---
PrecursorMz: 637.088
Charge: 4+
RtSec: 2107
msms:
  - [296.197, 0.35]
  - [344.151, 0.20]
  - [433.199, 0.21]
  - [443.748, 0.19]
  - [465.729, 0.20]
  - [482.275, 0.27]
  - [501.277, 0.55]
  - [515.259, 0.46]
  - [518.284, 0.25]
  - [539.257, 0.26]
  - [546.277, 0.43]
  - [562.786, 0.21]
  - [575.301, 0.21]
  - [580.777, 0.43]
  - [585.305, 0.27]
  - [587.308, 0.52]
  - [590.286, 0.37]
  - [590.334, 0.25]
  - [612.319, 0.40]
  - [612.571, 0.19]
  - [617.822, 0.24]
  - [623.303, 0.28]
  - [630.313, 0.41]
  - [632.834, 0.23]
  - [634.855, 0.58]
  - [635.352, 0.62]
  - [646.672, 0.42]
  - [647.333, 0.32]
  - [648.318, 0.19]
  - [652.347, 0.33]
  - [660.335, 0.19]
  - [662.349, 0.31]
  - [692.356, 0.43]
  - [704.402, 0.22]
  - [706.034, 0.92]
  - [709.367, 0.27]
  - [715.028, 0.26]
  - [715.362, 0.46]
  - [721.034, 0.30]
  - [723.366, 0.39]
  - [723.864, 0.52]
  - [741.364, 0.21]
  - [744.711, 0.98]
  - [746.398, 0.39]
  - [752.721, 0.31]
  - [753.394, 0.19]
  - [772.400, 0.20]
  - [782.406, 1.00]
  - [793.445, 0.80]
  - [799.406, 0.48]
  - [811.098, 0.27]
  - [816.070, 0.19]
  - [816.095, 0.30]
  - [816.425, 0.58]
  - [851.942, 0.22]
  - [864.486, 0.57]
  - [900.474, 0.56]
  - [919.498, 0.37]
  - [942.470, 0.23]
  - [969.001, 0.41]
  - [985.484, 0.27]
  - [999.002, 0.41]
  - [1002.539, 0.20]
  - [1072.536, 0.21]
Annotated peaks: 296.197 is b3-H2O, 501.277 is y9^2, 515.259 is b10^2, 612.319 is y23^4, 612.571 is y23^4 13C, 630.313 is b12-H2O^2, 632.834 is p-NH3^4, 634.855 is y12^2, 635.352 is y12^2 13C, 721.034 is y20^3, 723.366 is b14^2, 723.864 is b14^2 13C, 744.711 is y21^3, 746.398 is b7, 782.406 is y22^3, 793.445 is y7, 816.095 is y23^3, 816.425 is y15^2, 851.942 is y16^2, 864.486 is y8, 900.474 is y17^2, 969.001 is y18^2, 1072.536 is y20-NH3^2
Peptide matches:
1. VTLASHHPADFTPAVHASLDKFLA: low
2. VTLASHHPADFTPAVHASLDKFIA: low
The I/L forms fit the peaks equally well.
Neutral mass: 2544.323 Da

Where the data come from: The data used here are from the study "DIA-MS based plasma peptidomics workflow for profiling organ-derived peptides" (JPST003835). Sampled organism(s): Mus musculus. Recorded for this sample: material: liver; extract: endogenous peptide extract. No protease was used to prepare these peptides. The measurements were made on timsTOF HT.